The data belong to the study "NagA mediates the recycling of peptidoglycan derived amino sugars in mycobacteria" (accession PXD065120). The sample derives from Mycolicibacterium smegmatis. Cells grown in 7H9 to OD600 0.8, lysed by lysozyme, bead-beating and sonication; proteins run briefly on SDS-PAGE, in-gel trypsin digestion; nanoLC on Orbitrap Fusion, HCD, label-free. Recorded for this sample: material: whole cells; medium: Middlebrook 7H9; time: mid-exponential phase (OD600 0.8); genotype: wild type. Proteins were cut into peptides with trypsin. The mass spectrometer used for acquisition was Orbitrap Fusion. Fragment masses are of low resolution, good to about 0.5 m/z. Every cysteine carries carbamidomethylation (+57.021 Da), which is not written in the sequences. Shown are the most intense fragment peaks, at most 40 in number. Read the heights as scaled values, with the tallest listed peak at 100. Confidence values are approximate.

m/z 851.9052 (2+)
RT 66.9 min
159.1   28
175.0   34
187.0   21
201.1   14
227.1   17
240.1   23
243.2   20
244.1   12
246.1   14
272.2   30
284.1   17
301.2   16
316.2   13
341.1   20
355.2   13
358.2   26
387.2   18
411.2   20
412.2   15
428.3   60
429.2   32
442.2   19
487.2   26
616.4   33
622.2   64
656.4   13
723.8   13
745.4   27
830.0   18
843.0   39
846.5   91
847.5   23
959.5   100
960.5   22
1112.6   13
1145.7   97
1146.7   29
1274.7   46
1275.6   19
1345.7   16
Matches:
  GGQDAEWLTEEQLAR (confidence 0.99)
Calculated mass: 1701.7958 Da
Precursor mass error: +0.0 ppm
Explained intensity: 62%
Protein: Cobaltochelatase, CobN subunit (cobN, A0QZ17)
Residues: 412-426
Taxon: Mycolicibacterium smegmatis
Order not shown by the fragments: G1-Q3, Q12-L13
Peaks accounted for: 159.1 imm(W), 175.0 y1, 243.2 b3, 246.1 y2, 341.1 b4-NH3, 358.2 b4, 411.2 b5-H2O, 487.2 y4, 616.4 y5, 745.4 y6, 843.0 p-H2O++, 846.5 y7, 847.5 y7 isotope, 959.5 y8, 960.5 y8 isotope, 1145.7 y9, 1146.7 y9 isotope, 1274.7 y10, 1275.6 y10 isotope, 1345.7 y11